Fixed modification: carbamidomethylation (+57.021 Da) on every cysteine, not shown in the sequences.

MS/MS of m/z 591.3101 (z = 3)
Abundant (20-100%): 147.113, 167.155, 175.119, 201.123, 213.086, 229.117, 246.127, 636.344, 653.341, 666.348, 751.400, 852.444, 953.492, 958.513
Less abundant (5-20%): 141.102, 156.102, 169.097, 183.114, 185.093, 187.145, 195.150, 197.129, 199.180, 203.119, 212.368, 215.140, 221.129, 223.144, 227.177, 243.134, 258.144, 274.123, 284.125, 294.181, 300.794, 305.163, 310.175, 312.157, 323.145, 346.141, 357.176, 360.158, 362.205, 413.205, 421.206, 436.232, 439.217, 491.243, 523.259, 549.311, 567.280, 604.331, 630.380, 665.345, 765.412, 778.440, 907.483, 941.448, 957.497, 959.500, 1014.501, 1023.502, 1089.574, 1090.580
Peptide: GHQTVLIEEVVQEYK [near certain, 99%]
Mods: none; Elemental formula: C79H126N20O26; Calculated monoisotopic mass: 1770.9152 Da; Matched intensity: 16%; Backbone bonds with an ion: 10 of 14; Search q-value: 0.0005; Precursor neutral mass: 1770.908 Da; Residues whose order the peaks leave open: G1-Q3, T4-V5
Explained peaks: 147.113 is y1, 636.344 is b6, 666.348 is y5, 523.259 is b5, 765.412 is y6, 567.280 is y4, 323.145 is b3, 310.175 is y2, 1023.502 is y8, 439.217 is y3, 421.206 is y3-18

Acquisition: Origin (species): Rattus norvegicus. Experimental condition: strain: Sprague-Dawley; material: liver; treatment: disulfiram; dose: 100 mg/kg body weight; medium: standard diet; time: 12 weeks. Proteins were digested with trypsin. MS2 spectra: HCD, acquired on Q Exactive.